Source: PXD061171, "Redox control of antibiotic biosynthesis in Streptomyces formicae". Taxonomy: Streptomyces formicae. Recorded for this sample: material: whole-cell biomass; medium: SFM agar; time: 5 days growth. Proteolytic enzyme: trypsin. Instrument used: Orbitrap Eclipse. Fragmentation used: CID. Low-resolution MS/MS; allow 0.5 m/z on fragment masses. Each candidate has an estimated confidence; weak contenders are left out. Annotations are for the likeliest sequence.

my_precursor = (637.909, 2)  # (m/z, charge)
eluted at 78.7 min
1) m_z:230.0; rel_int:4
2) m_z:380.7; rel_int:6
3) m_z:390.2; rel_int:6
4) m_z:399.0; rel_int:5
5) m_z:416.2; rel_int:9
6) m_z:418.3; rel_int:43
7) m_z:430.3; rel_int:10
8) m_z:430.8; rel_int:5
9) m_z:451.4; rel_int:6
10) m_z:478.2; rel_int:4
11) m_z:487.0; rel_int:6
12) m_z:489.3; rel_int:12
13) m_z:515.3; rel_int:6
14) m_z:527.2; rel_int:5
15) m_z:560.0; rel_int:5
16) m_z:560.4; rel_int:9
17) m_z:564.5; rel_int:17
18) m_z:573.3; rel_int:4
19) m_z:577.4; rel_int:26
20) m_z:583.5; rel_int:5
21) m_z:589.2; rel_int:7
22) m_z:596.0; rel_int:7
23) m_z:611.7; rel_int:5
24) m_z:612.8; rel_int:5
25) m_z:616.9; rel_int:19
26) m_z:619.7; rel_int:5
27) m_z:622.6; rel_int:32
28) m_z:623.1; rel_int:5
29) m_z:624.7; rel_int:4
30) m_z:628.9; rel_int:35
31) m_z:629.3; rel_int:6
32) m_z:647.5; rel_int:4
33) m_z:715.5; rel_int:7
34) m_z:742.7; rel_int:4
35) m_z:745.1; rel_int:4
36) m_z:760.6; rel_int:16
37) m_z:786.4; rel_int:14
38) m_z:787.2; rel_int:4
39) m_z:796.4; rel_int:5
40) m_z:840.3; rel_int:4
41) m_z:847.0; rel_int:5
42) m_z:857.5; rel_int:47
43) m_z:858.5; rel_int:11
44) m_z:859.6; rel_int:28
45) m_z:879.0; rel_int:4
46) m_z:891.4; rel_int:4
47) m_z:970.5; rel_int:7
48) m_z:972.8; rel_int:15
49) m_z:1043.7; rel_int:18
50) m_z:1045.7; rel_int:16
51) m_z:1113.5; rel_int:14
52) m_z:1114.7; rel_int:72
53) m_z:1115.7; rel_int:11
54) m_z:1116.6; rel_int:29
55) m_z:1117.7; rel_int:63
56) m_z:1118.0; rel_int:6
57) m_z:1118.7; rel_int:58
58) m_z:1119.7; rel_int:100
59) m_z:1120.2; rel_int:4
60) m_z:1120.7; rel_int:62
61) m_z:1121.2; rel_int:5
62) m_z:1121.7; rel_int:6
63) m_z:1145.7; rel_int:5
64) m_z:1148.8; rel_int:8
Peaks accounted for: y4 416.2, y5 515.3, y7 715.5, y8 786.4, y9 857.5, b1 418.3, b2 489.3, b3 560.4, b4 647.5, b5 760.6, b6 859.6, b7 972.8, b8 1043.7, a1 390.2, parent-H2O++ 628.9, y9 isotope 858.5
First choice: [TMTpro]-LAASLVLAGR
Confidence: 80%
Competing matches: [TMTpro]-LAASIVLAGR (20%)
Leucine and isoleucine cannot be told apart here.
Neutral mass: 1273.803 Da